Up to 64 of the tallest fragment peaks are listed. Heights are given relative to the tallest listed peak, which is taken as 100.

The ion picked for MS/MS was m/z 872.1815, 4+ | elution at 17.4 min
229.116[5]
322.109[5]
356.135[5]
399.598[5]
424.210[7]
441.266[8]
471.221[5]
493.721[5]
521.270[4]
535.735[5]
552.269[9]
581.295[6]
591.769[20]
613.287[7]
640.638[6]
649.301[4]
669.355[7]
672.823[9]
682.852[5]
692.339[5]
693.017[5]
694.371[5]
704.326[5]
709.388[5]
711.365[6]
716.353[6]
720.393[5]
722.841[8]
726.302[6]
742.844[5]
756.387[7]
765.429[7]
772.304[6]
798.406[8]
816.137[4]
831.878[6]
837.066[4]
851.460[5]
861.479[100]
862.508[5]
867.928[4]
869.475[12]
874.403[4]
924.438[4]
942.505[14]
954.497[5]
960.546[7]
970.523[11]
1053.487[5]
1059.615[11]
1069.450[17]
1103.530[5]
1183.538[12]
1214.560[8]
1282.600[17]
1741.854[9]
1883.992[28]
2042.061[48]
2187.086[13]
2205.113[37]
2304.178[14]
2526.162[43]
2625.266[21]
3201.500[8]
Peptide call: GREYSVDFDIVYGTPDYKYSAVVPVIQYNK
Certainty: 90%
Modified residues: none; Chemical formula: C162H237N37O49; Calculated monoisotopic mass: 3484.7191 Da; Precursor error: -6.4 ppm; Share of listed intensity explained: 59%; Bonds covered: 11 of 29; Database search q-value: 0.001; Measured neutral mass: 3484.697 Da
Interpreted peaks:
552.269	y4+
861.479	y7+
960.546	y8+
1059.615	y9+
1883.992	y16+
942.505	y16++
2042.061	y18+
2205.113	y19+
2304.178	y20+
692.339	b6+
1069.450	b9+
591.769	b10++
722.841	b12++
1053.487	b18++
2526.162	b22+
2625.266	b23+
2187.086	y19-H2O+
742.844	b13-NH3++
867.928	parent-NH3++++
229.116	int(DI)

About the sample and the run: Digestion: trypsin. Spectra from timsTOF Pro, fragmentation method CID.